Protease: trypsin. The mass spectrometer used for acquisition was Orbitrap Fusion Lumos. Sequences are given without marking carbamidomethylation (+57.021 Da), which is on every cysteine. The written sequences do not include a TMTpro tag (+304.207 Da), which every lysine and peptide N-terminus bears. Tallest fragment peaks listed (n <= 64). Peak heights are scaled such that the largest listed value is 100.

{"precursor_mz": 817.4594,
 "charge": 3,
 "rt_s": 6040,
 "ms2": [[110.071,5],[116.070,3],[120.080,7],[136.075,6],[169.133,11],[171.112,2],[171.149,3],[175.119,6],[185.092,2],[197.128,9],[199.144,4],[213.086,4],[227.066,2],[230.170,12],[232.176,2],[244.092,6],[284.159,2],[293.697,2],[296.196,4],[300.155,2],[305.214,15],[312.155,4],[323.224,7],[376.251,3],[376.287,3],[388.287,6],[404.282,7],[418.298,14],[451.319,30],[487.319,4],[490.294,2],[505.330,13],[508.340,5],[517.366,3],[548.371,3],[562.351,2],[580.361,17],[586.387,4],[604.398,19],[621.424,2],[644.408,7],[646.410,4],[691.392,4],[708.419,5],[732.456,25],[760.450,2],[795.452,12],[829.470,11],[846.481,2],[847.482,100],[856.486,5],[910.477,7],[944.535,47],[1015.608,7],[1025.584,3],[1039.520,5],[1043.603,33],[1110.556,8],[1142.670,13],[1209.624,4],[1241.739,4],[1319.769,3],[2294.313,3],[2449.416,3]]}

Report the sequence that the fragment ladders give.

With m/z 817.4594 and charge 3+, the precursor has a neutral mass of 2449.356 Da.

y series from the C-terminal end, starting value H2O + H+ (19.018):
y1 451.319: +432.301 = K(+304.21)
y2 580.361: +129.042 = E
y3 708.419: +128.058 = Q
y4 795.452: +87.033 = S
y5 910.477: +115.025 = D
y6 1039.520: +129.043 = E
y7 1110.556: +71.036 = A
y8 1209.624: +99.068 = V
Beyond the last y ion, up to the whole peptide (MH+): 1240.74 = an unresolved gap

The b ladder begins at 1.007 (a proton) and is read from the N-terminus:
b1 418.298: +417.291 = L/I with the terminal +304.21
b2 505.330: +87.032 = S
b3 604.398: +99.068 = V
b4 732.456: +128.058 = Q
b5 847.482: +115.026 = D
b6 944.535: +97.053 = P
b7 1043.603: +99.068 = V
b8 1142.670: +99.067 = V
b9 1241.739: +99.069 = V

So the match is LSVQDPVVVVAEDSQEK, and its mass works out to 2449.356 Da. The steps do not tell L from I, so the letters chosen there are not shown by the ladders.

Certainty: 0.99
Peaks accounted for:
int. PV-CO 169.13
int. VA 171.11
int. VV-CO 171.15
int. DP-CO 185.09
int. PV 197.13
int. VV 199.14
int. DP 213.09
int. QD 244.09
int. PVV 296.20
int. VAE 300.16
intact tag 305.21
int. DPV 312.16
b1 418.30
y1 451.32
b2-H2O 487.32
b2 505.33
y2-H2O 562.35
y2 580.36
b3-H2O 586.39
b3 604.40
y3-NH3 691.39
y3 708.42
b4 732.46
y4 795.45
b5-H2O 829.47
b5 847.48
y5 910.48
b6 944.54
a7 1015.61
b7-H2O 1025.58
y6 1039.52
b7 1043.60
y7 1110.56
b8 1142.67
y8 1209.62
b9 1241.74